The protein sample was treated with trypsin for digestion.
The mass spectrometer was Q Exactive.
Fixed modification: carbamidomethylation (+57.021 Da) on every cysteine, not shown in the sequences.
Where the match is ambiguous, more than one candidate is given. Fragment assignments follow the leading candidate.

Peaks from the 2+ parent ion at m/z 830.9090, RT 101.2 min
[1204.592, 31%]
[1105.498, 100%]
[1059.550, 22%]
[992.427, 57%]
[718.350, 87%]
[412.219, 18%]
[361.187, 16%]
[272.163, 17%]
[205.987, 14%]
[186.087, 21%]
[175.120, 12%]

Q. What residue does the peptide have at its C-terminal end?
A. That is arginine (R).

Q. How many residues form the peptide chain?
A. Residue count: 15.

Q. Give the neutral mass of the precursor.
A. The neutral mass is 1659.803 Da, from (m/z − 1.00728) × 2.

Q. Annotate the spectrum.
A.
  175.120 y1+ +R
  361.187 y3+ +GE
  718.350 y6+ +PPY
  992.427 y8+ +CN
  1105.498 y9+ +I
  1204.592 y10+ +V
  186.087 b2+ +GQ
  272.163 internal TGL

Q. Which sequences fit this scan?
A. GQTGLVICNPPYGER
Confidence in the match: confident, 99%

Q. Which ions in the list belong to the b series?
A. b2.

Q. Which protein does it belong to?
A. Ribosomal RNA large subunit methyltransferase K/L (rlmL, Q9HZG0), residues 308 to 322.

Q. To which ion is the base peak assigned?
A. m/z 1105.498 represents y9+, namely the last 9 residues (ICNPPYGER), charge 1+.